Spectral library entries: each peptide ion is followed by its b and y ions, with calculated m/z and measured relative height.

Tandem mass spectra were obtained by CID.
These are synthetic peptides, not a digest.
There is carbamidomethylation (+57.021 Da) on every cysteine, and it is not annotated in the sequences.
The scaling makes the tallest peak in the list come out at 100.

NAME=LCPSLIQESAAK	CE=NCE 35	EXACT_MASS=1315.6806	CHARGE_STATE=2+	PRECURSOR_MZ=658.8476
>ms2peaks
<peak mz="218.15" i="1"/> = y2
<peak mz="274.12" i="24"/> = b2
<peak mz="289.19" i="1"/> = y3
<peak mz="317.16" i="1"/> = y6++
<peak mz="371.17" i="1"/> = b3
<peak mz="376.22" i="1"/> = y4
<peak mz="430.25" i="1"/> = y8++
<peak mz="458.21" i="1"/> = b4
<peak mz="473.76" i="1"/> = y9++
<peak mz="505.26" i="1"/> = y5
<peak mz="522.29" i="36"/> = y10++
<peak mz="571.29" i="2"/> = b5
<peak mz="602.31" i="5"/> = y11++
<peak mz="633.32" i="3"/> = y6
<peak mz="684.37" i="2"/> = b6
<peak mz="746.40" i="5"/> = y7
<peak mz="812.43" i="1"/> = b7
<peak mz="859.49" i="2"/> = y8
<peak mz="941.48" i="1"/> = b8
<peak mz="946.52" i="2"/> = y9
<peak mz="1028.51" i="1"/> = b9
<peak mz="1043.57" i="100"/> = y10
<peak mz="1099.55" i="1"/> = b10
<peak mz="1170.58" i="1"/> = b11
$$$$

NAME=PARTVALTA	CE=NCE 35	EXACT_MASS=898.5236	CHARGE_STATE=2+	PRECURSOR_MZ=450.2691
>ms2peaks
<peak mz="169.10" i="1"/> = b2
<peak mz="191.10" i="29"/> = y2
<peak mz="263.16" i="1"/> = b5++
<peak mz="298.68" i="6"/> = b6++
<peak mz="304.19" i="4"/> = y3
<peak mz="325.20" i="3"/> = b3
<peak mz="355.22" i="18"/> = b7++
<peak mz="366.22" i="1"/> = y7++
<peak mz="375.22" i="2"/> = y4
<peak mz="405.75" i="100"/> = b8++
<peak mz="426.25" i="3"/> = b4
<peak mz="474.29" i="1"/> = y5
<peak mz="525.31" i="10"/> = b5
<peak mz="575.34" i="1"/> = y6
<peak mz="596.35" i="22"/> = b6
<peak mz="709.44" i="79"/> = b7
<peak mz="731.44" i="1"/> = y7
<peak mz="802.48" i="1"/> = y8
<peak mz="810.48" i="3"/> = b8
$$$$

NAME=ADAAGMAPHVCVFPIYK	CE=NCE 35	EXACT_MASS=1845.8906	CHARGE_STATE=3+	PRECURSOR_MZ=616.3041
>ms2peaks
<peak mz="187.07" i="1"/> = b2
<peak mz="212.13" i="1"/> = y3++
<peak mz="258.11" i="6"/> = b3
<peak mz="310.18" i="1"/> = y2
<peak mz="329.15" i="5"/> = b4
<peak mz="386.17" i="1"/> = b5
<peak mz="423.26" i="1"/> = y3
<peak mz="461.22" i="1"/> = b10++
<peak mz="463.74" i="1"/> = y7++
<peak mz="513.28" i="1"/> = y8++
<peak mz="517.21" i="2"/> = b6
<peak mz="520.31" i="1"/> = y4
<peak mz="541.23" i="1"/> = b11++
<peak mz="581.81" i="1"/> = y9++
<peak mz="588.24" i="2"/> = b7
<peak mz="630.33" i="7"/> = y10++
<peak mz="665.85" i="16"/> = y11++
<peak mz="685.30" i="1"/> = b8
<peak mz="712.83" i="1"/> = b14++
<peak mz="731.37" i="13"/> = y12++
<peak mz="759.88" i="100"/> = y13++
<peak mz="766.45" i="1"/> = y6
<peak mz="769.37" i="1"/> = b15++
<peak mz="795.40" i="26"/> = y14++
<peak mz="822.36" i="1"/> = b9
<peak mz="830.92" i="21"/> = y15++
<peak mz="850.90" i="1"/> = b16++
<peak mz="888.43" i="1"/> = y16++
<peak mz="926.48" i="1"/> = y7
<peak mz="1025.55" i="1"/> = y8
<peak mz="1081.46" i="1"/> = b11
<peak mz="1259.66" i="1"/> = y10
$$$$

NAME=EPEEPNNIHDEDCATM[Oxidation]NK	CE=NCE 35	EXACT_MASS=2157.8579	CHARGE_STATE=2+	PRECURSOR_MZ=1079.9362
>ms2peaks
<peak mz="356.15" i="1"/> = b3
<peak mz="408.19" i="3"/> = y3
<peak mz="485.19" i="1"/> = b4
<peak mz="509.24" i="6"/> = y4
<peak mz="550.21" i="1"/> = y9++
<peak mz="580.28" i="4"/> = y5
<peak mz="588.25" i="1"/> = b10++
<peak mz="652.77" i="1"/> = b11++
<peak mz="732.30" i="2"/> = y12++
<peak mz="740.31" i="57"/> = y6
<peak mz="789.32" i="3"/> = y13++
<peak mz="810.33" i="2"/> = b7
<peak mz="837.85" i="100"/> = y14++
<peak mz="855.33" i="17"/> = y7
<peak mz="876.34" i="1"/> = b15++
<peak mz="902.37" i="42"/> = y15++
<peak mz="923.41" i="5"/> = b8
<peak mz="949.86" i="1"/> = b16++
<peak mz="966.89" i="42"/> = y16++
<peak mz="984.38" i="33"/> = y8
<peak mz="1006.88" i="8"/> = b17++
<peak mz="1015.41" i="73"/> = y17++
<peak mz="1060.47" i="3"/> = b9
<peak mz="1099.40" i="24"/> = y9
<peak mz="1175.50" i="8"/> = b10
<peak mz="1236.46" i="59"/> = y10
<peak mz="1304.54" i="4"/> = b11
<peak mz="1349.55" i="11"/> = y11
<peak mz="1419.57" i="10"/> = b12
<peak mz="1463.59" i="6"/> = y12
<peak mz="1577.63" i="1"/> = y13
<peak mz="1579.60" i="1"/> = b13
<peak mz="1650.63" i="1"/> = b14
<peak mz="1674.68" i="12"/> = y14
<peak mz="1751.68" i="2"/> = b15
$$$$

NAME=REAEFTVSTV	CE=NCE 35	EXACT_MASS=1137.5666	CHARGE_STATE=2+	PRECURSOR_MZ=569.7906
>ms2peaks
<peak mz="219.13" i="16"/> = y2
<peak mz="286.15" i="2"/> = b2
<peak mz="306.17" i="33"/> = y3
<peak mz="317.15" i="1"/> = b5++
<peak mz="357.19" i="2"/> = b3
<peak mz="367.68" i="1"/> = b6++
<peak mz="405.23" i="7"/> = y4
<peak mz="417.21" i="20"/> = b7++
<peak mz="460.73" i="7"/> = b8++
<peak mz="486.23" i="9"/> = b4
<peak mz="506.28" i="12"/> = y5
<peak mz="511.25" i="29"/> = b9++
<peak mz="633.30" i="14"/> = b5
<peak mz="653.35" i="6"/> = y6
<peak mz="734.35" i="17"/> = b6
<peak mz="782.39" i="2"/> = y7
<peak mz="833.42" i="100"/> = b7
<peak mz="853.43" i="1"/> = y8
<peak mz="920.45" i="34"/> = b8
<peak mz="1021.49" i="7"/> = b9
$$$$

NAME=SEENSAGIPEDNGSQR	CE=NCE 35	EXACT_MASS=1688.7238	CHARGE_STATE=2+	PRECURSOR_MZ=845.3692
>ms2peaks
<peak mz="303.18" i="1"/> = y2
<peak mz="447.23" i="1"/> = y4
<peak mz="460.17" i="1"/> = b4
<peak mz="547.20" i="1"/> = b5
<peak mz="561.27" i="2"/> = y5
<peak mz="572.27" i="2"/> = y11++
<peak mz="615.79" i="1"/> = y12++
<peak mz="618.24" i="1"/> = b6
<peak mz="672.81" i="1"/> = y13++
<peak mz="675.26" i="1"/> = b7
<peak mz="676.30" i="1"/> = y6
<peak mz="737.33" i="1"/> = y14++
<peak mz="788.34" i="31"/> = b8
<peak mz="801.85" i="6"/> = y15++
<peak mz="805.34" i="9"/> = y7
<peak mz="885.39" i="4"/> = b9
<peak mz="902.40" i="100"/> = y8
<peak mz="1015.48" i="3"/> = y9
<peak mz="1072.50" i="13"/> = y10
<peak mz="1143.54" i="3"/> = y11
<peak mz="1230.57" i="2"/> = y12
$$$$

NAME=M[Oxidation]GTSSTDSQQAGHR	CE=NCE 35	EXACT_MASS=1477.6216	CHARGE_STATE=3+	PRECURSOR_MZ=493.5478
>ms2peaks
<peak mz="156.59" i="2"/> = y2++
<peak mz="175.12" i="6"/> = y1
<peak mz="185.10" i="1"/> = y3++
<peak mz="205.06" i="79"/> = b2
<peak mz="220.62" i="2"/> = y4++
<peak mz="284.65" i="7"/> = y5++
<peak mz="306.11" i="14"/> = b3
<peak mz="312.18" i="5"/> = y2
<peak mz="348.68" i="2"/> = y6++
<peak mz="369.20" i="27"/> = y3
<peak mz="392.20" i="81"/> = y7++
<peak mz="393.14" i="7"/> = b4
<peak mz="440.24" i="44"/> = y4
<peak mz="449.71" i="14"/> = y8++
<peak mz="480.18" i="24"/> = b5
<peak mz="500.23" i="8"/> = y9++
<peak mz="543.75" i="37"/> = y10++
<peak mz="568.30" i="32"/> = y5
<peak mz="581.22" i="2"/> = b6
<peak mz="587.27" i="100"/> = y11++
<peak mz="637.79" i="72"/> = y12++
<peak mz="652.76" i="4"/> = b13++
<peak mz="666.30" i="60"/> = y13++
<peak mz="696.25" i="16"/> = b7
<peak mz="696.35" i="16"/> = y6
<peak mz="783.28" i="6"/> = b8
<peak mz="783.39" i="6"/> = y7
<peak mz="898.41" i="2"/> = y8
<peak mz="911.34" i="1"/> = b9
<peak mz="999.46" i="2"/> = y9
<peak mz="1110.44" i="1"/> = b11
$$$$

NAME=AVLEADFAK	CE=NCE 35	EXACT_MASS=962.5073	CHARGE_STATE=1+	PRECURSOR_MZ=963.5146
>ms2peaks
<peak mz="284.20" i="2"/> = b3
<peak mz="365.22" i="56"/> = y3
<peak mz="413.24" i="9"/> = b4
<peak mz="480.25" i="42"/> = y4
<peak mz="484.28" i="12"/> = b5
<peak mz="551.28" i="93"/> = y5
<peak mz="599.30" i="42"/> = b6
<peak mz="680.33" i="43"/> = y6
<peak mz="746.37" i="69"/> = b7
<peak mz="793.41" i="100"/> = y7
<peak mz="817.41" i="90"/> = b8
<peak mz="892.48" i="2"/> = y8
$$$$

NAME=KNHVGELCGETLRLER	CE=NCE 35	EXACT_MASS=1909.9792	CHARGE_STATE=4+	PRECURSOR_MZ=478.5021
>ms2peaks
<peak mz="175.12" i="4"/> = y1
<peak mz="190.61" i="1"/> = b3++
<peak mz="209.13" i="1"/> = y3++
<peak mz="222.45" i="1"/> = b6+++
<peak mz="229.48" i="1"/> = y5+++
<peak mz="240.14" i="3"/> = b4++
<peak mz="243.15" i="3"/> = b2
<peak mz="260.15" i="3"/> = b7+++
<peak mz="263.16" i="1"/> = y6+++
<peak mz="268.65" i="3"/> = b5++
<peak mz="287.18" i="1"/> = y4++
<peak mz="304.16" i="1"/> = y2
<peak mz="306.18" i="1"/> = y7+++
<peak mz="325.19" i="15"/> = y8+++
<peak mz="332.50" i="1"/> = b9+++
<peak mz="333.17" i="10"/> = b6++
<peak mz="343.72" i="2"/> = y5++
<peak mz="375.51" i="10"/> = b10+++
<peak mz="378.53" i="28"/> = y9+++
<peak mz="380.20" i="17"/> = b3
<peak mz="389.71" i="21"/> = b7++
<peak mz="394.24" i="15"/> = y6++
<peak mz="409.19" i="1"/> = b11+++
<peak mz="416.22" i="27"/> = y10+++
<peak mz="417.25" i="3"/> = y3
<peak mz="458.76" i="5"/> = y7++
<peak mz="459.24" i="8"/> = y11+++
<peak mz="478.25" i="1"/> = y12+++
<peak mz="479.27" i="1"/> = b4
<peak mz="487.27" i="58"/> = y8++
<peak mz="498.24" i="1"/> = b9++
<peak mz="498.92" i="2"/> = b13+++
<peak mz="511.27" i="9"/> = y13+++
<peak mz="536.29" i="3"/> = b5
<peak mz="536.62" i="3"/> = b14+++
<peak mz="562.76" i="4"/> = b10++
<peak mz="567.29" i="100"/> = y9++
<peak mz="573.35" i="2"/> = y4
<peak mz="594.97" i="7"/> = y15+++
<peak mz="613.29" i="2"/> = b11++
<peak mz="623.83" i="60"/> = y10++
<peak mz="665.34" i="7"/> = b6
<peak mz="686.43" i="1"/> = y5
<peak mz="688.35" i="18"/> = y11++
<peak mz="716.86" i="53"/> = y12++
<peak mz="747.88" i="1"/> = b13++
<peak mz="766.40" i="4"/> = y13++
<peak mz="778.42" i="4"/> = b7
<peak mz="787.48" i="1"/> = y6
<peak mz="868.94" i="1"/> = b15++
<peak mz="916.52" i="1"/> = y7
<peak mz="938.45" i="1"/> = b8
<peak mz="995.47" i="1"/> = b9
<peak mz="1124.52" i="1"/> = b10
<peak mz="1133.57" i="1"/> = y9
$$$$

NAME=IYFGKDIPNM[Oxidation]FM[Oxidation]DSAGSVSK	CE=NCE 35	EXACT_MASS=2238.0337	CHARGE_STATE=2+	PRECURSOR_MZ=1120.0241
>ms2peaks
<peak mz="333.21" i="2"/> = y3
<peak mz="420.25" i="3"/> = y4
<peak mz="424.22" i="2"/> = b3
<peak mz="477.27" i="8"/> = y5
<peak mz="481.24" i="2"/> = b4
<peak mz="522.74" i="3"/> = y10++
<peak mz="548.30" i="5"/> = y6
<peak mz="596.25" i="2"/> = y11++
<peak mz="598.29" i="1"/> = b10++
<peak mz="609.34" i="11"/> = b5
<peak mz="635.34" i="49"/> = y7
<peak mz="653.28" i="3"/> = y12++
<peak mz="671.83" i="2"/> = b11++
<peak mz="701.80" i="1"/> = y13++
<peak mz="724.37" i="43"/> = b6
<peak mz="745.35" i="3"/> = b12++
<peak mz="750.36" i="9"/> = y8
<peak mz="758.34" i="2"/> = y14++
<peak mz="815.86" i="2"/> = y15++
<peak mz="837.45" i="98"/> = b7
<peak mz="846.38" i="3"/> = b14++
<peak mz="897.40" i="8"/> = y9
<peak mz="908.42" i="21"/> = y17++
<peak mz="910.41" i="5"/> = b16++
<peak mz="934.50" i="2"/> = b8
<peak mz="981.95" i="38"/> = y18++
<peak mz="1003.46" i="3"/> = b18++
<peak mz="1044.47" i="20"/> = y10
<peak mz="1046.97" i="10"/> = b19++
<peak mz="1048.55" i="8"/> = b9
<peak mz="1063.48" i="14"/> = y19++
<peak mz="1191.50" i="6"/> = y11
<peak mz="1195.58" i="7"/> = b10
<peak mz="1305.54" i="6"/> = y12
<peak mz="1342.65" i="2"/> = b11
<peak mz="1402.60" i="100"/> = y13
<peak mz="1489.69" i="7"/> = b12
<peak mz="1515.68" i="24"/> = y14
<peak mz="1604.71" i="23"/> = b13
<peak mz="1630.71" i="16"/> = y15
<peak mz="1691.74" i="2"/> = b14
<peak mz="1762.78" i="3"/> = b15
<peak mz="1815.83" i="2"/> = y17
<peak mz="1819.80" i="4"/> = b16
<peak mz="1906.83" i="1"/> = b17
$$$$